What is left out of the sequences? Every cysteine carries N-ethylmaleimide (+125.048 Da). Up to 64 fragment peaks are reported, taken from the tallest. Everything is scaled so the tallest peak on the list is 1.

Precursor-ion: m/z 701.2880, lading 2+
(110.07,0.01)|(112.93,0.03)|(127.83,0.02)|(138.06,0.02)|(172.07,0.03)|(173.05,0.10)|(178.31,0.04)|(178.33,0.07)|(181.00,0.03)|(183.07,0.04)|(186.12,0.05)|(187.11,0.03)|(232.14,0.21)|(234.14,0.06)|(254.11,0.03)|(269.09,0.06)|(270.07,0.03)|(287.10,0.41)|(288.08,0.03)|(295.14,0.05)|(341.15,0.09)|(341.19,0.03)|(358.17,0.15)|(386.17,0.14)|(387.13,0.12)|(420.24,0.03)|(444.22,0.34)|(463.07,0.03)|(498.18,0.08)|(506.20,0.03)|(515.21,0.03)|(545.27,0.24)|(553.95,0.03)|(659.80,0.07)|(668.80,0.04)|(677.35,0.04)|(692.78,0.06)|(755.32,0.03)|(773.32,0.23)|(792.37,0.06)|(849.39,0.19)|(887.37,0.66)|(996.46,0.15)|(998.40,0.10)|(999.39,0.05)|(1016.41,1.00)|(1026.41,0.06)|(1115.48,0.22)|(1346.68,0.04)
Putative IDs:
#1 DGNVENCTPDGR	firm, 99%
Molecular formula: C54H84N18O24S
Theoretical neutral mass: 1400.5627 Da
Intensity explained: 73%
Cleavages seen: 8 of 11
Observed mass: 1400.561 Da
Matched peaks: y2 (232.14) | y4 (444.22) | y5 (545.27) | y6 (773.32) | y7 (887.37) | y8 (1016.41) | y9 (1115.48) | b2 (173.05) | b3 (287.10) | b4 (386.17) | b5 (515.21) | y6-H2O (755.32) | y8-H2O (998.40) | y8-NH3 (999.39) | b3-H2O (269.09) | b5-NH3 (498.18) | a4 (358.17) | precursor-NH3(2+) (692.78) | internal-GN (172.07)

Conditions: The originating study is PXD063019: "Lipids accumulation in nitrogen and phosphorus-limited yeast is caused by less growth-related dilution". The study covers Yarrowia lipolytica and Rhodotorula toruloides. Recorded for this sample: strain: IFO0880; material: cells; method: label-free data-dependent acquisition, Orbitrap Fusion Lumos. Proteolysis: trypsin. The experiment used HCD for fragmentation.